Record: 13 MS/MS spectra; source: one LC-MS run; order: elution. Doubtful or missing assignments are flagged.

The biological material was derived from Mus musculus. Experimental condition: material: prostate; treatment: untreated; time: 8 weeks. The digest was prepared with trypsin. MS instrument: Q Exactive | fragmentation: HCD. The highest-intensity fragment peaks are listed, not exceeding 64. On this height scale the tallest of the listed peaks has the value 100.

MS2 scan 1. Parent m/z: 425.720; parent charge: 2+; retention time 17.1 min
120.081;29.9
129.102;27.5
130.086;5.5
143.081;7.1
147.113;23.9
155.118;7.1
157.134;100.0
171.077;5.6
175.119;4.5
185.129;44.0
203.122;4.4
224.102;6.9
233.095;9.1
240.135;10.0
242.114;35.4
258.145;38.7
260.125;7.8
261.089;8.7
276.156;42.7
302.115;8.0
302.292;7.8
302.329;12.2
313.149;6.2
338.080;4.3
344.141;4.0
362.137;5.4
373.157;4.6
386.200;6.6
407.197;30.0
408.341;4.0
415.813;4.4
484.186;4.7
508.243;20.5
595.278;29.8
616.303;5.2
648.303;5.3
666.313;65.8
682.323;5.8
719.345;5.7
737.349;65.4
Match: LAASTMEK
How sure: 99%
Chemical formula: C35H63N9O13S | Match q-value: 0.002 | Organism: Mus musculus | Neutral mass: 849.425 Da | Termini: one end was not made by the enzyme
Fragment matches: 129.102 y1-H2O | 130.086 y1-NH3 | 143.081 int. AA | 147.113 y1 | 157.134 a2 | 185.129 b2 | 233.095 int. TM | 242.114 int. AST-H2O | 258.145 y2-H2O | 260.125 int. AST | 261.089 int. ME | 276.156 y2 | 362.137 int. TME | 407.197 y3 | 508.243 y4 | 595.278 y5 | 648.303 y6-H2O | 666.313 y6 | 719.345 y7-H2O | 737.349 y7

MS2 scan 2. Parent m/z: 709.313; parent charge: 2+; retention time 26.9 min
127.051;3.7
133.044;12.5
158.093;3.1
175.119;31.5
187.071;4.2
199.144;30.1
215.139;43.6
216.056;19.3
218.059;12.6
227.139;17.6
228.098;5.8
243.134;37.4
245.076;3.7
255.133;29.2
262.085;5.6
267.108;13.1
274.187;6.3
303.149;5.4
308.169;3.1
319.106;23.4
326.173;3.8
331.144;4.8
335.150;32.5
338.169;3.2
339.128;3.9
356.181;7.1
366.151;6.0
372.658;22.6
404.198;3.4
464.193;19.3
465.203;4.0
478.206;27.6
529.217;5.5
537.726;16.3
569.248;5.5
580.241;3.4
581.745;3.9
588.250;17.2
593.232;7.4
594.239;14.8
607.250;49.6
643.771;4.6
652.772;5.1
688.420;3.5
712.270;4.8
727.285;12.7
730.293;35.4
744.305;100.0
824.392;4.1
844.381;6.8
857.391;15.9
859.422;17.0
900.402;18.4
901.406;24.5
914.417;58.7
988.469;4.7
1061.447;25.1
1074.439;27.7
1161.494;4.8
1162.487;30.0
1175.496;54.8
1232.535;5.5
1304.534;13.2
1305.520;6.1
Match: IETC(+57.02)GIHE(+14.02)EC(+57.02)R
How sure: 45%
Also possible: IETC(+57.02)GIHEE(+14.02)C(+57.02)R, 45%
Organism: Mus musculus | Neutral mass: 1416.611 Da
Fragment matches (top candidate): 133.044 imm C(cam) | 158.093 y1-NH3 | 175.119 y1 | 215.139 a2 | 218.059 int. C(+57.02)G | 243.134 b2 | 262.085 int. TC(+57.02) | 308.169 int. GIH | 319.106 int. TC(+57.02)G | 326.173 b3-H2O | 331.144 int. C(+57.02)GI | 335.150 y2 | 372.658 y5^2 | 464.193 y3 | 529.217 y8-NH3^2 | 537.726 y8^2 | 588.250 y9^2 | 607.250 y4 | 643.771 y10-H2O^2 | 652.772 y10^2 | 727.285 y5-NH3 | 744.305 y5 | 857.391 y6 | 914.417 y7 | 1074.439 y8 | 1175.496 y9 | 1304.534 y10

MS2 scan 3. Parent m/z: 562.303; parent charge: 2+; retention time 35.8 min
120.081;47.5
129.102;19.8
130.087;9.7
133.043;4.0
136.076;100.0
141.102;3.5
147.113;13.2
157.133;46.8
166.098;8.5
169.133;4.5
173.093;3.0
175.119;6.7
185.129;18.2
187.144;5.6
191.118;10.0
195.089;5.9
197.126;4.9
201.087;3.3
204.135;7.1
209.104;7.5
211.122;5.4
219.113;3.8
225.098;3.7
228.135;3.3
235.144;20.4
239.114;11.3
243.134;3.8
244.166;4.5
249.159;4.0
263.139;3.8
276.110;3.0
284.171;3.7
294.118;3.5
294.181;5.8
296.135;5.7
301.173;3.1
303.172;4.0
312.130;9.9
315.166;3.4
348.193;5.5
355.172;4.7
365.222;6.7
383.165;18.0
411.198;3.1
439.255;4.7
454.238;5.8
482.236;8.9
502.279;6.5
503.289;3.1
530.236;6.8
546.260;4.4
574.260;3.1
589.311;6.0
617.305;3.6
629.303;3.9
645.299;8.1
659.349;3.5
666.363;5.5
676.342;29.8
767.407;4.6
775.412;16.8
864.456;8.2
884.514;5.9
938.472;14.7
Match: ALYVSSHAFK at M+1
How sure: 99%
Chemical formula: C53H79N13O14 | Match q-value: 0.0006 | Organism: Mus musculus | Neutral mass: 1122.591 Da (M+1 peak)
Fragment matches: 120.081 imm F | 129.102 y1-H2O | 130.087 y1-NH3 | 136.076 imm Y | 147.113 y1 | 157.133 a2 | 185.129 b2 | 191.118 int. AF-CO | 209.104 int. HA | 219.113 int. AF | 225.098 int. SH | 235.144 int. YV-CO | 263.139 int. YV | 294.118 int. SSH-H2O | 294.181 y2 | 296.135 int. SHA | 312.130 int. SSH | 348.193 b3 | 365.222 y3 | 383.165 int. SSHA | 411.198 int. VSSH | 502.279 y4 | 589.311 y5 | 676.342 y6 | 775.412 y7 | 938.472 y8

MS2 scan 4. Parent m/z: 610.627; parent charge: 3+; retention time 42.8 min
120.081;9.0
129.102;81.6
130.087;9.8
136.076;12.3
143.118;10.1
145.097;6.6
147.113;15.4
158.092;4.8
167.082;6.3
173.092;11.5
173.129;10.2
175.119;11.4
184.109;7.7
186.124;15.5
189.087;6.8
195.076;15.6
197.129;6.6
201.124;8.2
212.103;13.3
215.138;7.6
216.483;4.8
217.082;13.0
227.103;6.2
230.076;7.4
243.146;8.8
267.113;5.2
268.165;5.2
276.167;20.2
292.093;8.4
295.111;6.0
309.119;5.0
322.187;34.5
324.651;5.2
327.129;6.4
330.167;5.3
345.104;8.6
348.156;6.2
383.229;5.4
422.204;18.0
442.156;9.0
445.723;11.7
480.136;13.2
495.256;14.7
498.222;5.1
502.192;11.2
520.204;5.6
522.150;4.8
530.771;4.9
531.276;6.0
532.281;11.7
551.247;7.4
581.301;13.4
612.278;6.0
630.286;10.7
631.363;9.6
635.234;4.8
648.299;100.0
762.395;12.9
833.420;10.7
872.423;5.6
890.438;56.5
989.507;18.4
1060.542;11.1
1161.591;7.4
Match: NPNDDLTAVGGKPEGW(+31.99)K
How sure: 90%
Chemical formula: C78H120N22O29 | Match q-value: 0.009 | Neutral mass: 1828.859 Da
Fragment matches: 129.102 y1-H2O | 130.087 y1-NH3 | 145.097 int. TA-CO | 147.113 y1 | 173.092 int. TA | 184.109 a2 | 186.124 int. GK | 195.076 b2-NH3 | 197.129 int. LT-H2O | 212.103 b2 | 215.138 int. LT | 227.103 int. PE | 230.076 int. ND | 243.146 int. GGK | 309.119 b3-NH3 | 324.651 y5^2 | 327.129 int. PND | 330.167 int. DLT | 345.104 int. NDD | 348.156 y2-NH3 | 422.204 y3 | 442.156 int. PNDD | 445.723 y8^2 | 495.256 y9^2 | 502.192 int. PEGW(+31.99) | 530.771 y10^2 | 531.276 y10^2 iso1 | 551.247 y4 | 581.301 y11^2 | 630.286 y5-H2O | 648.299 y5 | 833.420 y7 | 872.423 y8-H2O | 890.438 y8 | 989.507 y9 | 1060.542 y10 | 1161.591 y11

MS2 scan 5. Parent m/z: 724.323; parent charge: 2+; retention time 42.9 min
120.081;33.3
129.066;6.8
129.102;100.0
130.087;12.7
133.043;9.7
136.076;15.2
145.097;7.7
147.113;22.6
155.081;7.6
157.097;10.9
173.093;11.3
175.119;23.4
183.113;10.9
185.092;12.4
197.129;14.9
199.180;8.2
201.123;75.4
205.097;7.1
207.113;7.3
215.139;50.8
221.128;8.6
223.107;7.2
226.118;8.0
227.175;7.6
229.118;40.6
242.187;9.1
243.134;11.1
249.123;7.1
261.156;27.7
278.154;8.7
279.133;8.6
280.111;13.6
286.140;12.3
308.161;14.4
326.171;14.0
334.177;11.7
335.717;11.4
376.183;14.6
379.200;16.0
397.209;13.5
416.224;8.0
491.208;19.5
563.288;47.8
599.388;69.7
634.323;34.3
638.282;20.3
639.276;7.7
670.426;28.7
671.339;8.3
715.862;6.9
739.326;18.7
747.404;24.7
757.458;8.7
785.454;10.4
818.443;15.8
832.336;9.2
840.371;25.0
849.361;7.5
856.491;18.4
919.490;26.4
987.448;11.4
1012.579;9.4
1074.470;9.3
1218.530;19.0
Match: VEGSSFTTFDDNK at M+1
How sure: 99%
Chemical formula: C62H91N15O25 | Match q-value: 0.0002 | Organism: Mus musculus | Neutral mass: 1446.631 Da (M+1 peak)
Fragment matches: 120.081 imm F | 129.102 y1-H2O | 130.087 y1-NH3 | 147.113 y1 | 201.123 a2 | 229.118 b2 | 261.156 y2 | 286.140 b3 | 376.183 y3 | 491.208 y4 | 638.282 y5 | 739.326 y6 | 840.371 y7 | 987.448 y8 | 1074.470 y9 | 1218.530 y11

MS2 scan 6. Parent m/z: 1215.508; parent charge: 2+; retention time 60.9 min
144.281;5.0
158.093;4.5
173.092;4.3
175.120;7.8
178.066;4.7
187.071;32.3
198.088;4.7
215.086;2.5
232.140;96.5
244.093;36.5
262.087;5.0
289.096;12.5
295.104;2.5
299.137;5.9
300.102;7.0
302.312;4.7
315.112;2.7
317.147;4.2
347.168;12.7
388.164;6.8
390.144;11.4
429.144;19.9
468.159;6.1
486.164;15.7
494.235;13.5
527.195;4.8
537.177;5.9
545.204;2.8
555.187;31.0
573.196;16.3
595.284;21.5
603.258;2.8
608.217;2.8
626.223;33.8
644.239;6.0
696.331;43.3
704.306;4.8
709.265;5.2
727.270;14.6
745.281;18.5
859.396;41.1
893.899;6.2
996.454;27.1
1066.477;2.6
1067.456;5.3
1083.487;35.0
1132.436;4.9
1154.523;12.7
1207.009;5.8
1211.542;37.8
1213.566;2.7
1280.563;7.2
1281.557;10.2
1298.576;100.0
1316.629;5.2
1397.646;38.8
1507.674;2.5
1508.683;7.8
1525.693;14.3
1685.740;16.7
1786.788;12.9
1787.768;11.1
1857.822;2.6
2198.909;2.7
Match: C(+39.99)VGEGSATC(+57.02)QVSGASHYTTFDGR
How sure: 70%
Also possible: anything else, 30%
Neutral mass: 2429.001 Da
Fragment matches: 158.093 y1-NH3 | 173.092 int. AT | 175.120 y1 | 187.071 int. GE | 215.086 a2 | 232.140 y2 | 244.093 int. GEG | 262.087 int. TC(+57.02) | 289.096 int. C(+57.02)Q | 300.102 b3 | 317.147 int. GSAT | 347.168 y3 | 388.164 int. C(+57.02)QV | 390.144 int. TC(+57.02)Q | 429.144 b4 | 468.159 b5-H2O | 486.164 b5 | 494.235 y4 | 545.204 a6 | 555.187 b6-H2O | 573.196 b6 | 595.284 y5 | 626.223 b7-H2O | 644.239 b7 | 696.331 y6 | 727.270 b8-H2O | 745.281 b8 | 859.396 y7 | 893.899 y16^2 | 996.454 y8 | 1083.487 y9 | 1132.436 b11 | 1154.523 y10 | 1207.009 prec-NH3^2 | 1211.542 y11 | 1280.563 y12-H2O | 1281.557 y12-NH3 | 1298.576 y12 | 1397.646 y13 | 1508.683 y14-NH3 | 1525.693 y14 | 1685.740 y15 | 1786.788 y16 | 1857.822 y17

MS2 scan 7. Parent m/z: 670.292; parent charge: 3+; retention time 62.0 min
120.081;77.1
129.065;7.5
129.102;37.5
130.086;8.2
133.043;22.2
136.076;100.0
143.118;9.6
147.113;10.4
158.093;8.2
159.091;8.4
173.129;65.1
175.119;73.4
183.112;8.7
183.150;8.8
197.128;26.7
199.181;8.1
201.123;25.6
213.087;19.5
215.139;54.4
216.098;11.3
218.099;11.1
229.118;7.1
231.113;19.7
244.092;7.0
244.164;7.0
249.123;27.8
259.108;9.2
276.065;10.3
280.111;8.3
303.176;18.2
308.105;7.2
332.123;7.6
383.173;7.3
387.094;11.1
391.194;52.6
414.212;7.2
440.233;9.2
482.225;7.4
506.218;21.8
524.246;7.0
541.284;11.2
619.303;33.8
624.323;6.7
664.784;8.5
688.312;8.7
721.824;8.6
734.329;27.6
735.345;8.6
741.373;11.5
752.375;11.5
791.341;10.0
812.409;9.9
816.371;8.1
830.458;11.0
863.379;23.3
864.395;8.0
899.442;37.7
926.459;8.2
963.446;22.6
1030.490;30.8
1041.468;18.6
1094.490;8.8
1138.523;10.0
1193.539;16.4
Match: LSQDC(+57.02)FYMFQM(+15.99)THQR at M+1
How sure: 99%
Chemical formula: C86H126N24O26S3 | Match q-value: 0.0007 | Organism: Mus musculus | Neutral mass: 2007.854 Da (M+1 peak)
Fragment matches: 120.081 imm F | 133.043 imm C(cam) | 136.076 imm Y | 158.093 y1-NH3 | 173.129 a2 | 175.119 y1 | 183.112 b2-H2O | 201.123 b2 | 303.176 y2 | 440.233 y3 | 482.225 y7^2 | 541.284 y4 | 624.323 y5-CH4SO | 688.312 y5 | 752.375 y6-CH4SO | 816.371 y6 | 899.442 y7-CH4SO | 963.446 y7 | 1030.490 y8-CH4SO | 1094.490 y8

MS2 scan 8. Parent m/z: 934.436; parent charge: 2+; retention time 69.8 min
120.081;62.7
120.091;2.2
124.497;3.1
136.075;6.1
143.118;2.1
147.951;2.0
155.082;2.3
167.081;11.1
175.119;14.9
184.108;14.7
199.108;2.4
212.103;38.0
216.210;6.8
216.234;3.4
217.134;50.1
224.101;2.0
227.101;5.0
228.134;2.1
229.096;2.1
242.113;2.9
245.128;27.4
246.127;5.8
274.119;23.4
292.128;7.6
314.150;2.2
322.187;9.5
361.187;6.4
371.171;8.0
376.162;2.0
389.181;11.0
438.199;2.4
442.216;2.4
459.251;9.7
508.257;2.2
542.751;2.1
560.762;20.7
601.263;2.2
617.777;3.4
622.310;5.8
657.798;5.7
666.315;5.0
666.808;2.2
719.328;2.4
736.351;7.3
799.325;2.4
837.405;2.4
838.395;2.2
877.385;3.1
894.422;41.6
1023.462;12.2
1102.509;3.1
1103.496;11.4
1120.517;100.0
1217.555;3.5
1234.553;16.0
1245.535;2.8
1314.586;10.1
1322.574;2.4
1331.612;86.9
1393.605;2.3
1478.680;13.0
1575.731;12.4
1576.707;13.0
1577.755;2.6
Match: GSFPFPNPEGTNYHFR at M+1
How sure: 99%
Chemical formula: C87H115N23O24 | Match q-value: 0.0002 | Organism: Mus musculus | Neutral mass: 1866.857 Da (M+1 peak)
Fragment matches: 120.081 imm F | 136.075 imm Y | 175.119 y1 | 184.108 int. PN-CO | 199.108 int. PE-CO | 212.103 int. PN | 217.134 int. FP-CO | 227.101 int. PE | 245.128 int. FP | 274.119 b3-H2O | 292.128 b3 | 322.187 y2 | 361.187 a4 | 371.171 b4-H2O | 389.181 b4 | 438.199 int. PNPE | 442.216 y3-NH3 | 459.251 y3 | 560.762 y9^2 | 617.777 y10^2 | 622.310 y4 | 657.798 y11-NH3^2 | 666.315 y11^2 | 719.328 y5-NH3 | 736.351 y5 | 837.405 y6 | 877.385 y7-NH3 | 894.422 y7 | 1023.462 y8 | 1102.509 y9-H2O | 1103.496 y9-NH3 | 1120.517 y9 | 1234.553 y10 | 1314.586 y11-NH3 | 1331.612 y11 | 1478.680 y12 | 1575.731 y13

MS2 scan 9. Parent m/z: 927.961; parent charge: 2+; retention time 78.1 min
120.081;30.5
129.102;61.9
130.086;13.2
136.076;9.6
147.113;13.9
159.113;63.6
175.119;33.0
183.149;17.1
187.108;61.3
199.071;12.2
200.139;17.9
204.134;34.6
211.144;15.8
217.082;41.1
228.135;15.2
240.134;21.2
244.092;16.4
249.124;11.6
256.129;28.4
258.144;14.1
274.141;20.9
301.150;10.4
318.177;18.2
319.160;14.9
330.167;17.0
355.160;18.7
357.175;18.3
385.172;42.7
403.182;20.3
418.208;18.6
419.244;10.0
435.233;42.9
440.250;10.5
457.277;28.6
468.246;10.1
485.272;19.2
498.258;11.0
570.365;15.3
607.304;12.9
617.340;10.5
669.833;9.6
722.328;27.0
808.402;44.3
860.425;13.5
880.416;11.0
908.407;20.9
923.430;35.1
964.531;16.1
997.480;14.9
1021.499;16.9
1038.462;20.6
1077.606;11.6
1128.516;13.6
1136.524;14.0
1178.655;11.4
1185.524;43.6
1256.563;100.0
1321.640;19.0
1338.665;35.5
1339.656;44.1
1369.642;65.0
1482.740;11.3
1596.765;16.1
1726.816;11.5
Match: KENIIAFDDMIEPYR at M+1
How sure: 99%
Chemical formula: C83H128N20O26S | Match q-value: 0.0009 | Organism: Mus musculus | Neutral mass: 1853.907 Da (M+1 peak)
Fragment matches: 120.081 imm F | 136.076 imm Y | 175.119 y1 | 240.134 b2-H2O | 258.144 b2 | 355.160 b3-NH3 | 357.175 int. ENI | 418.208 y3-NH3 | 435.233 y3 | 457.277 a4 | 468.246 b4-NH3 | 485.272 b4 | 808.402 y6 | 923.430 y7 | 1038.462 y8 | 1185.524 y9 | 1256.563 y10 | 1369.642 y11 | 1482.740 y12 | 1596.765 y13

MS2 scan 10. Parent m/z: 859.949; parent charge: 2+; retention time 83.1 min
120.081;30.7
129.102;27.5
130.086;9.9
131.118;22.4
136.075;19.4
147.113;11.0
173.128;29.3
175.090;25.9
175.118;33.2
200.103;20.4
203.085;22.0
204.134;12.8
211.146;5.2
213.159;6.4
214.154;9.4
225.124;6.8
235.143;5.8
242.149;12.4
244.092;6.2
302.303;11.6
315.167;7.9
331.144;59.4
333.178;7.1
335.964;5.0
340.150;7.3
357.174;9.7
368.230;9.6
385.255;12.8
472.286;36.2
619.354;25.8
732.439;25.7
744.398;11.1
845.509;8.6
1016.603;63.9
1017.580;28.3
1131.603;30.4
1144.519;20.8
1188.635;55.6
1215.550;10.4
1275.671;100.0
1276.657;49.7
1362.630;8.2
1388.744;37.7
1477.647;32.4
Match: MAQLSGN(+0.98)GNILFSPIR
How sure: 85%
Also possible: MAQLSGNGN(+0.98)ILFSPIR, 10%
Chemical formula: C75H123N21O23S | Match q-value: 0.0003 | Organism: Mus musculus | Neutral mass: 1717.883 Da
Fragment matches (top candidate): 120.081 imm F | 175.090 a2 | 175.118 y1 | 200.103 int. AQ | 203.085 b2 | 211.146 int. PI | 214.154 int. QL-CO | 242.149 int. QL | 331.144 b3 | 368.230 y3-NH3 | 385.255 y3 | 472.286 y4 | 619.354 y5 | 732.439 y6 | 845.509 y7 | 1131.603 y10 | 1188.635 y11 | 1275.671 y12 | 1388.744 y13

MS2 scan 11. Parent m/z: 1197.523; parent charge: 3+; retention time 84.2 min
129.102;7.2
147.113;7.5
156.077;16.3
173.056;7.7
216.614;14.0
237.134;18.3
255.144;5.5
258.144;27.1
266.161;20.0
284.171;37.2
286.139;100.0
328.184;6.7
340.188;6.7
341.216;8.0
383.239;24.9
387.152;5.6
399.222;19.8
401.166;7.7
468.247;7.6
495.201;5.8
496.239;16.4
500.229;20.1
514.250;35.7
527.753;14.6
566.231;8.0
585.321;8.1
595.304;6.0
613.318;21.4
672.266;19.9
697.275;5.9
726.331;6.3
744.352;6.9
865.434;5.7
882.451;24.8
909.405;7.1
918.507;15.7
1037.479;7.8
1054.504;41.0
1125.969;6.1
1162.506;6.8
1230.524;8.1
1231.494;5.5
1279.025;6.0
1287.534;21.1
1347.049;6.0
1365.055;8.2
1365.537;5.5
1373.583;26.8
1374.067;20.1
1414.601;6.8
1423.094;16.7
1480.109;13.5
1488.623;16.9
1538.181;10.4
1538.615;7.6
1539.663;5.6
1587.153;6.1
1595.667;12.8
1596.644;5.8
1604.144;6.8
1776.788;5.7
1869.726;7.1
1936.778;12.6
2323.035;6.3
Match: DGLLDVMVGDN(+0.98)HAAMLC(+57.02)GAC(+57.02)GNFDGDRNNDVHK at M+2
How sure: 60%
Also possible: DGLLDVMVGDNHAAMLC(+57.02)GAC(+57.02)GN(+0.98)FDGDRNNDVHK at M+2, 30%
Organism: Mus musculus | Neutral mass: 3589.547 Da (M+2 peak)
Fragment matches (top candidate): 129.102 y1-H2O | 147.113 y1 | 173.056 b2 | 237.134 int. VH | 258.144 a3 | 266.161 y2-H2O | 284.171 y2 | 286.139 b3 | 328.184 int. LDV | 383.239 y3 | 387.152 int. VGDN(+0.98) | 399.222 b4 | 496.239 b5-H2O | 514.250 b5 | 527.753 y9^2 | 585.321 a6 | 595.304 b6-H2O | 613.318 b6 | 744.352 b7 | 865.434 y7-NH3 | 882.451 y7 | 1037.479 y9-NH3 | 1054.504 y9 | 1125.969 y20^2 | 1279.025 y23-NH3^2 | 1287.534 y23^2 | 1365.055 y25-NH3^2 | 1423.094 y26^2 | 1480.109 b28-H2O^2 | 1488.623 y27^2 | 1587.153 y29-NH3^2 | 1595.667 y29^2

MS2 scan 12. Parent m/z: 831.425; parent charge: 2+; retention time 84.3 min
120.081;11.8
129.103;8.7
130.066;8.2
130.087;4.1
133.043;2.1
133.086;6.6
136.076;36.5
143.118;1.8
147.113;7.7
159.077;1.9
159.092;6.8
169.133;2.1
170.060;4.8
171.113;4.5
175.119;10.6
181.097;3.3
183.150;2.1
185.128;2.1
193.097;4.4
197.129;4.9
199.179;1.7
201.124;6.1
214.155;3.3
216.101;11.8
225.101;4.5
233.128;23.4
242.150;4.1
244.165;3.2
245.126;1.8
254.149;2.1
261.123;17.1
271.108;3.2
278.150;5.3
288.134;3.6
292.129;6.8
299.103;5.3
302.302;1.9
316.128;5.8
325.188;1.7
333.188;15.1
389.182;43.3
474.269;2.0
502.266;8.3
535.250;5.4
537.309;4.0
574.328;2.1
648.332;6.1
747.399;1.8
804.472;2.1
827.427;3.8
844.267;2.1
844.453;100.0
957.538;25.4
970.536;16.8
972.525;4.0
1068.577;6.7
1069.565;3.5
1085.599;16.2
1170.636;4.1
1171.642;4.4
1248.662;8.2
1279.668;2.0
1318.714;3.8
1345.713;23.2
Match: WEPYQLPVLSDASR at M+1
How sure: 99%
Chemical formula: C76H113N19O23 | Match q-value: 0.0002 | Organism: Mus musculus | Neutral mass: 1660.835 Da (M+1 peak)
Fragment matches: 136.076 imm Y | 159.077 int. AS | 159.092 imm W | 169.133 int. PV-CO | 175.119 y1 | 197.129 int. PV | 201.124 int. LS | 214.155 int. QL-CO | 233.128 int. PY-CO | 242.150 int. QL | 245.126 y2-NH3 | 261.123 int. PY | 288.134 a2 | 292.129 int. YQ | 316.128 b2 | 333.188 y3 | 389.182 int. PYQ | 502.266 int. PYQL | 535.250 y5 | 648.332 y6 | 747.399 y7 | 827.427 y8-NH3 | 844.453 y8 | 957.538 y9 | 1068.577 y10-NH3 | 1085.599 y10 | 1248.662 y11 | 1345.713 y12

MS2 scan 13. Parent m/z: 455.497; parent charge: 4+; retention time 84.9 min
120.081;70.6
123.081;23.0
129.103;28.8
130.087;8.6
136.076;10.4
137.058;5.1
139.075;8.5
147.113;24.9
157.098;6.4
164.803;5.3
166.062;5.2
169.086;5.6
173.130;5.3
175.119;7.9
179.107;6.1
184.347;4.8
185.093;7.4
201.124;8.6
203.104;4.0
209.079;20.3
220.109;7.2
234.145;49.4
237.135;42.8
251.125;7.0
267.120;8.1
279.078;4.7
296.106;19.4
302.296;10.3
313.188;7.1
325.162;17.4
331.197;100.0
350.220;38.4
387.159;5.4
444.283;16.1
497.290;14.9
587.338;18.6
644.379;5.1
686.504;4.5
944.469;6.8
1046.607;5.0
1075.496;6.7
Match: VHIFFQDGMVTVIPSK at M+1
How sure: 99%
Chemical formula: C85H132N20O22S | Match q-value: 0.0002 | Organism: Mus musculus | Neutral mass: 1817.959 Da (M+1 peak)
Fragment matches: 120.081 imm F | 129.103 y1-H2O | 130.087 y1-NH3 | 147.113 y1 | 157.098 y3-H2O^2 | 173.130 int. VT-CO | 185.093 int. PS | 201.124 int. VT | 234.145 y2 | 237.135 b2 | 313.188 y3-H2O | 331.197 y3 | 350.220 b3 | 444.283 y4 | 497.290 b4 | 944.469 b8 | 1075.496 b9